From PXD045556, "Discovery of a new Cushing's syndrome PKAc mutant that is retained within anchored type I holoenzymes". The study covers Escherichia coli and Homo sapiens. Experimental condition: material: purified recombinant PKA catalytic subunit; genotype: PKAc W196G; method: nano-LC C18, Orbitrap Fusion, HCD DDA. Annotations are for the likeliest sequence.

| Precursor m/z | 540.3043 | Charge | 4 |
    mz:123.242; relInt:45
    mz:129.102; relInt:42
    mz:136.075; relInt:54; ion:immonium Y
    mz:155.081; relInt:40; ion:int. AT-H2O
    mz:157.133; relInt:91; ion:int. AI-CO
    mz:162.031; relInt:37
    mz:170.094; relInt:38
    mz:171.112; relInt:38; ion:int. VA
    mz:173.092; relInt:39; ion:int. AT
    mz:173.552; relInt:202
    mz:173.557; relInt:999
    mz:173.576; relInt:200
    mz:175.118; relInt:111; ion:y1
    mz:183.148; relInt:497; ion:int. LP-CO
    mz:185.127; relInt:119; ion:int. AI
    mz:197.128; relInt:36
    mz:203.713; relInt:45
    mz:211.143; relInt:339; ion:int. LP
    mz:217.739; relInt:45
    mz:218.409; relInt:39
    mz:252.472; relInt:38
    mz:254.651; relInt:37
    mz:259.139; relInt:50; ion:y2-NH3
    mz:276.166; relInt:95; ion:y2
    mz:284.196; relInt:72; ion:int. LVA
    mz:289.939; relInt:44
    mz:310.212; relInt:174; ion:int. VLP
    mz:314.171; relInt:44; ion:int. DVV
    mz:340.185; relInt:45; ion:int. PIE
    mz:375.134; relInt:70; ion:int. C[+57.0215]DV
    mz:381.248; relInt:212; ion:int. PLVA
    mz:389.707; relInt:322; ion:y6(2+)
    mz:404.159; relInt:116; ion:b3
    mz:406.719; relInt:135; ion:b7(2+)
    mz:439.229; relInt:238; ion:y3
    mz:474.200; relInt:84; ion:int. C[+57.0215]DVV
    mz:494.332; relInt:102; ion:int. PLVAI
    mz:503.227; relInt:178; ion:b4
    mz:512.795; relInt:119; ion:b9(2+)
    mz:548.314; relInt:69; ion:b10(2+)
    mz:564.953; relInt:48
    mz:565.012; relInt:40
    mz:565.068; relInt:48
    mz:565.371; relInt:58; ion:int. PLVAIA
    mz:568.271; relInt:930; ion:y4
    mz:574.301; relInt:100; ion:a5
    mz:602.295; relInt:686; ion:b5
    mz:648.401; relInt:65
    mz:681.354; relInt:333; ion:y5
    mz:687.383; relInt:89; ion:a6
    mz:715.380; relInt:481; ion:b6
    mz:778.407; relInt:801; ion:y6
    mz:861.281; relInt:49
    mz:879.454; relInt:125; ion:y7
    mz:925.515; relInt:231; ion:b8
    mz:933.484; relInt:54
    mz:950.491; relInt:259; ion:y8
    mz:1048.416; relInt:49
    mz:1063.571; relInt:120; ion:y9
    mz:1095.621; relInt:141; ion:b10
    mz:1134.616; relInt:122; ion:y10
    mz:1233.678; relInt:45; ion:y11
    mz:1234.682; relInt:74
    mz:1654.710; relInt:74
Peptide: KC[+57.0215]DVVLPLVAIATPIEYTR
Probability: 99%
Monoisotopic mass: 2157.1868 Da
Error: +0.6 ppm
Intensity explained: 77%
Backbone bonds with an ion: 16 of 18
Precursor neutral mass: 2157.188 Da